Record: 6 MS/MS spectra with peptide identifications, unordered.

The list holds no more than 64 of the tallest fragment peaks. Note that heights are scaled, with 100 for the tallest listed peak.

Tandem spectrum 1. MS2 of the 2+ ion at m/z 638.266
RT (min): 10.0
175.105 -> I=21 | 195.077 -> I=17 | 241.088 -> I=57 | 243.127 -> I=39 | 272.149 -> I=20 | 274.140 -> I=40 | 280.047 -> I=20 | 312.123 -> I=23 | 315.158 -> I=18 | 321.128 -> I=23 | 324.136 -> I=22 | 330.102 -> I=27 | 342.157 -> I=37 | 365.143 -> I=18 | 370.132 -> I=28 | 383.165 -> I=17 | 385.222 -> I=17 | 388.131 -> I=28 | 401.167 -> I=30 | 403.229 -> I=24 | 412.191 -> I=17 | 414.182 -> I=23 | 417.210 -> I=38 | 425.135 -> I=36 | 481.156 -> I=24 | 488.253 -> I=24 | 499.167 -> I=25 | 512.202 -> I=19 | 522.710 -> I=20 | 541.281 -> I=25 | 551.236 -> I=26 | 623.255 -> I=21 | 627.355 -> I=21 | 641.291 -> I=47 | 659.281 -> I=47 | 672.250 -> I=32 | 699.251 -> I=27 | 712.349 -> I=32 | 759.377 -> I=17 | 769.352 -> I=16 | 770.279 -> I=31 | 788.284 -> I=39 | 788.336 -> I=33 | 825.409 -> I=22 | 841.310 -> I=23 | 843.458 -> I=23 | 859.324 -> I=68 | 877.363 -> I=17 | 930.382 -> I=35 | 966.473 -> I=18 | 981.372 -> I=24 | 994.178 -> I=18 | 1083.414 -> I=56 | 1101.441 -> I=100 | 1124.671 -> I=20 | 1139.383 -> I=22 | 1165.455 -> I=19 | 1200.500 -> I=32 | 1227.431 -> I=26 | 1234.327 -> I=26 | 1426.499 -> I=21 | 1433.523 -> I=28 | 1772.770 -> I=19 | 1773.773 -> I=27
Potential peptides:
1. EEEEEAAAAGGGVG (confidence 98%)
PTMs: none
Matched peaks: 175.105 = y2 | 241.088 = b2-H2O | 370.132 = b3-H2O | 388.131 = b3 | 401.167 = int. EEAA | 417.210 = y6 | 488.253 = y7 | 499.167 = b4-H2O | 699.251 = b6-H2O | 759.377 = y10 | 770.279 = b7-H2O | 788.284 = b7 | 841.310 = b8-H2O | 859.324 = b8 | 930.382 = b9 | 1083.414 = b12-H2O | 1101.441 = b12 | 1200.500 = b13

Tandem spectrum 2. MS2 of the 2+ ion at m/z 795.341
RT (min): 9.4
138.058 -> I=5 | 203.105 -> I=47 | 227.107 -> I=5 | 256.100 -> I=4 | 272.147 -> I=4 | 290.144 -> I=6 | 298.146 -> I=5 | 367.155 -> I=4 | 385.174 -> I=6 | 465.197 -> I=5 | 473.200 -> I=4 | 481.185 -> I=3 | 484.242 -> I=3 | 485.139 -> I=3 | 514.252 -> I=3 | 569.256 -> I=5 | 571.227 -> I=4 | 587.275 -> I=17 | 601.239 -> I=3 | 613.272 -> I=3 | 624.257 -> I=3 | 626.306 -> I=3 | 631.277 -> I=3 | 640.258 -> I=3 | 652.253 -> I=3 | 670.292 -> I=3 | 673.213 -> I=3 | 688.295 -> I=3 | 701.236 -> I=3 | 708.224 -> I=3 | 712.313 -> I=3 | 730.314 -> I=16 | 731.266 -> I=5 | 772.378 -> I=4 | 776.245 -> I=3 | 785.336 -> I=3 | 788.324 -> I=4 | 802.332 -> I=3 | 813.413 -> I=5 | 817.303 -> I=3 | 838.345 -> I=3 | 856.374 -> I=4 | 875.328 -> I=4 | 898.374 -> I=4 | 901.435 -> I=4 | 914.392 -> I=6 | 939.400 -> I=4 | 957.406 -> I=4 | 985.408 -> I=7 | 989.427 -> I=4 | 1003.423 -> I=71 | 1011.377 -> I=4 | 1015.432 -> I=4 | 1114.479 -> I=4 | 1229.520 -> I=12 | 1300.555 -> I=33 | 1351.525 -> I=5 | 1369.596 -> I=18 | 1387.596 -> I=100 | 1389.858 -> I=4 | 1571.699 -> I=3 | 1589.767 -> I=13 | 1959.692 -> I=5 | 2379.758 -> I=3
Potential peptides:
1. KEEEDVSGEPEASPS (confidence 90%)
PTMs: none
Matched peaks: 203.105 = y2 | 227.107 = int. EP | 290.144 = y3 | 298.146 = int. PEA | 385.174 = int. PEAS | 569.256 = y6-H2O | 587.275 = y6 | 613.272 = b5-H2O | 631.277 = b5 | 712.313 = b6-H2O | 730.314 = b6 | 856.374 = b8-H2O | 985.408 = b9-H2O | 1003.423 = b9 | 1229.520 = b11 | 1300.555 = b12 | 1369.596 = b13-H2O | 1387.596 = b13

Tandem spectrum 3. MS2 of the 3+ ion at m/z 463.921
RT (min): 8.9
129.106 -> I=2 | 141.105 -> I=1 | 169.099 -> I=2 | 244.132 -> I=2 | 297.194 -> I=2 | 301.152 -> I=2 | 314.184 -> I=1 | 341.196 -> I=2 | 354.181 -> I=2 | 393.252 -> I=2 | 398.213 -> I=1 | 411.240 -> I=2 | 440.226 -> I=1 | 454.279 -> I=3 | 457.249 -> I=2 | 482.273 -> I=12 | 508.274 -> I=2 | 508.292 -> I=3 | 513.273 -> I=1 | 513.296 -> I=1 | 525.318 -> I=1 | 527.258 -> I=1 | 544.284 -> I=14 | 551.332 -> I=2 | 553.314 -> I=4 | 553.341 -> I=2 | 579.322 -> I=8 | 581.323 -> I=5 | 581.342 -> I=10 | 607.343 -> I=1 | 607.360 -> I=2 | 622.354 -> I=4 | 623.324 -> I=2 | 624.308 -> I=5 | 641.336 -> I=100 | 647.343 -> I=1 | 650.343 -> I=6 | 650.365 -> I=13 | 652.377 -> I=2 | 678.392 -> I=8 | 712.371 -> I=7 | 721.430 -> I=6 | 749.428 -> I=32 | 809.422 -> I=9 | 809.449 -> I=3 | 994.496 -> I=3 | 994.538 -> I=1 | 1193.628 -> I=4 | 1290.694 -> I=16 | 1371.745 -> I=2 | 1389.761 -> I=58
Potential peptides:
1. VPAKGGAPAPSRGPQ (confidence 99%)
PTMs: none
Matched peaks: 141.105 = int. PA-CO | 169.099 = int. PA | 244.132 = y2 | 297.194 = int. PAK | 301.152 = y3 | 314.184 = int. AKGG | 341.196 = int. PSR | 398.213 = int. PSRG | 411.240 = int. PAKGG | 440.226 = y4-NH3 | 457.249 = y4 | 482.273 = int. PAKGGA | 527.258 = y5-NH3 | 544.284 = y5 | 553.341 = a7 | 581.342 = b7 | 622.354 = b14 2+ | 623.324 = y6-H2O | 624.308 = y6-NH3 | 641.336 = y6 | 678.392 = b8 | 712.371 = y7 | 721.430 = a9 | 749.428 = b9 | 809.422 = y8 | 994.496 = y11 | 1193.628 = y13 | 1290.694 = y14 | 1389.761 = p

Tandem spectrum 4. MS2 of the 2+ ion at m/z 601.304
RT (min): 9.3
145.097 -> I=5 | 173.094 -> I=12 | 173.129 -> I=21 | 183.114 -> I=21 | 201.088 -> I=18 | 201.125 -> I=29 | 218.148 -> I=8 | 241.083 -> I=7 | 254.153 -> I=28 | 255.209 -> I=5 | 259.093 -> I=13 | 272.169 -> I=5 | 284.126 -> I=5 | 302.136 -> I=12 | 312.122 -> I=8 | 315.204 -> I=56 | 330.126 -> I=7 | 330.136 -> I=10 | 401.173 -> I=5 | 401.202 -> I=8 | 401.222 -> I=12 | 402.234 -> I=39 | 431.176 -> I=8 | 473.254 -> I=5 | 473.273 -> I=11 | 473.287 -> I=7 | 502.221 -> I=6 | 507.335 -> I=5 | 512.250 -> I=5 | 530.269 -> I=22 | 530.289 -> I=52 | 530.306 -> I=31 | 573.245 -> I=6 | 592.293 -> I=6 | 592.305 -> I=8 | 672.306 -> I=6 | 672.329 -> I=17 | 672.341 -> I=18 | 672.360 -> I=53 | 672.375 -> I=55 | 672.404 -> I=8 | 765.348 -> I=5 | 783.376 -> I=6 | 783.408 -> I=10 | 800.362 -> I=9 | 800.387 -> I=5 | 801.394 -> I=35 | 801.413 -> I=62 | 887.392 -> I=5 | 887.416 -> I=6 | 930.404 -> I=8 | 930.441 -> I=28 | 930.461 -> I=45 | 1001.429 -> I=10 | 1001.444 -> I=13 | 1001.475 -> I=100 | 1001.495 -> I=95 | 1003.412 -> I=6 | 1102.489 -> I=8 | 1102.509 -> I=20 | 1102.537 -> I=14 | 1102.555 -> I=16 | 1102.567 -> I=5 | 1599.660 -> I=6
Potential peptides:
1. VTAEEAAGASPAK (confidence 99%)
PTMs: none
Matched peaks: 145.097 = int. TA-CO | 173.094 = int. TA | 173.129 = a2 | 183.114 = b2-H2O | 201.088 = int. AE | 201.125 = b2 | 218.148 = y2 | 241.083 = int. EE-H2O | 254.153 = b3-H2O | 259.093 = int. EE | 272.169 = b3 | 284.126 = int. TAE-H2O | 302.136 = int. TAE | 312.122 = int. AEE-H2O | 315.204 = y3 | 330.136 = int. AEE | 401.173 = int. AEEA | 401.202 = b4 | 402.234 = y4 | 431.176 = int. TAEE | 473.273 = y5 | 512.250 = b5-H2O | 530.289 = y6 | 592.305 = p-H2O 2+ | 672.329 = b7 | 672.375 = y8 | 783.408 = y9-H2O | 800.387 = b9 | 801.413 = y9 | 887.416 = b10 | 930.461 = y10 | 1001.495 = y11 | 1102.537 = y12

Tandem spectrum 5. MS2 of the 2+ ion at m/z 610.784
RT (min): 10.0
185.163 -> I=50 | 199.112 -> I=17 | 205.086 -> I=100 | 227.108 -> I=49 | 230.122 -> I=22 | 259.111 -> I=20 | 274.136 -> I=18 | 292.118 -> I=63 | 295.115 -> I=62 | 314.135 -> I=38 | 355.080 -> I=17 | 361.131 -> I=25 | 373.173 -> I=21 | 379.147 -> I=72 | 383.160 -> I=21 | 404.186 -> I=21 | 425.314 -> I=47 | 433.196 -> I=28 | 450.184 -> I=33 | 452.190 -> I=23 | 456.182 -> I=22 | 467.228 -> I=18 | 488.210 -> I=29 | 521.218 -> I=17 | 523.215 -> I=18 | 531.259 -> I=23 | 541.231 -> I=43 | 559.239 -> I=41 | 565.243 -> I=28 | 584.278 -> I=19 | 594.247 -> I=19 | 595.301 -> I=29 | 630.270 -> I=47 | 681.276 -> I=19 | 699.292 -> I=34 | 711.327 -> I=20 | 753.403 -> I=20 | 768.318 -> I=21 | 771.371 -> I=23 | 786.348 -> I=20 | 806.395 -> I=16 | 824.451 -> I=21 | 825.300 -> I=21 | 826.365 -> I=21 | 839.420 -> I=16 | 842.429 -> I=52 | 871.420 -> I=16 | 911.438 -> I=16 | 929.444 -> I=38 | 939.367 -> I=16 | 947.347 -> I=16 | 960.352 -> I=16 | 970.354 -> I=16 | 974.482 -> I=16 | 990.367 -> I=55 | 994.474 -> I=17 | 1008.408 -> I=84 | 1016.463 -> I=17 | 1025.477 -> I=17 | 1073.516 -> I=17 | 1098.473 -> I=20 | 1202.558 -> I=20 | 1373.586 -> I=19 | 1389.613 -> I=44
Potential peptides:
1. LVPESSSAASSGE (confidence 98%)
PTMs: none
Matched peaks: 185.163 = a2 | 205.086 = y2 | 292.118 = y3 | 314.135 = int. PES | 361.131 = y4-H2O | 379.147 = y4 | 450.184 = y5 | 521.218 = y6 | 559.239 = int. PESSSA | 595.301 = b6-H2O | 753.403 = b8-H2O | 771.371 = b8 | 842.429 = b9 | 911.438 = b10-H2O | 929.444 = b10 | 990.367 = y11-H2O | 1008.408 = y11 | 1016.463 = b11 | 1073.516 = b12

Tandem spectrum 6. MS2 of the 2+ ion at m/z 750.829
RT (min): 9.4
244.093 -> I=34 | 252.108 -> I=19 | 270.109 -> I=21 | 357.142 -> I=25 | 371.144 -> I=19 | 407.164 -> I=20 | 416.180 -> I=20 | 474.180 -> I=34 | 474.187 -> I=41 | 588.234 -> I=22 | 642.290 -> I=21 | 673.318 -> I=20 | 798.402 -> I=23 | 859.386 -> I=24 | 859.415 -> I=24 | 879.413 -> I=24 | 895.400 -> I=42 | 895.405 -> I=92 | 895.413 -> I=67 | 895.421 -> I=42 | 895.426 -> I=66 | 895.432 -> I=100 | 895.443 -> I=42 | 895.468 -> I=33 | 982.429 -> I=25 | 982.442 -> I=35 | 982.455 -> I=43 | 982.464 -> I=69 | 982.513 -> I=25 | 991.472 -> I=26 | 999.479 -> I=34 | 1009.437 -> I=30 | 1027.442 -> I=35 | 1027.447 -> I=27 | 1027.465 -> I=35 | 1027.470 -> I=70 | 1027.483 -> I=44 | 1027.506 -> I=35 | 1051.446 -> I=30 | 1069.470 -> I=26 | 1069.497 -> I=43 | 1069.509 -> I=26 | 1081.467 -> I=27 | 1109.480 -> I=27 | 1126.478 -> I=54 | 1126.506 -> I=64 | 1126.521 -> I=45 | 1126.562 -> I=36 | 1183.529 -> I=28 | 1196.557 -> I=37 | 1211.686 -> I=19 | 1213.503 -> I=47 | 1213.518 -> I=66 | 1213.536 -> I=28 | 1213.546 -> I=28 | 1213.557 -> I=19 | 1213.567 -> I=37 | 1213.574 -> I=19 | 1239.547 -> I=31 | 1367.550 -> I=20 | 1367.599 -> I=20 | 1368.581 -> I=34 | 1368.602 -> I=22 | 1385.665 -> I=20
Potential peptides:
1. [Acetyl]-ASSSGSSPRPAPDEN (confidence 99%)
PTMs: acetylation on the N-terminus
Matched peaks: 244.093 = y2-H2O | 270.109 = b3-H2O | 357.142 = b4-H2O | 474.180 = y4 | 588.234 = b7-H2O | 642.290 = y6 | 859.386 = b9 | 895.426 = y8 | 982.455 = y9 | 999.479 = a11 | 1027.483 = b11 | 1069.497 = y10 | 1109.480 = y11-NH3 | 1126.506 = y11 | 1213.546 = y12 | 1239.547 = b13 | 1368.602 = b14

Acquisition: Species: Homo sapiens. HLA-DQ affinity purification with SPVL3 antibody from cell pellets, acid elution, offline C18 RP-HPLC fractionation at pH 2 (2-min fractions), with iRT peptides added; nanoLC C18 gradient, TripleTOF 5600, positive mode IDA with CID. Conditions of this sample: run type: fraction series; strain: IHW09090; material: HLA-homozygous B lymphoblastoid cells; medium: RPMI with 15% fetal bovine serum and sodium pyruvate; extract: HLA-DQ-bound peptides (SPVL3 antibody affinity eluate); fraction: RP-HPLC fraction 13. Was there a digestion step? No, the peptides were measured without protease treatment. Mass spectrometer used: TripleTOF 5600.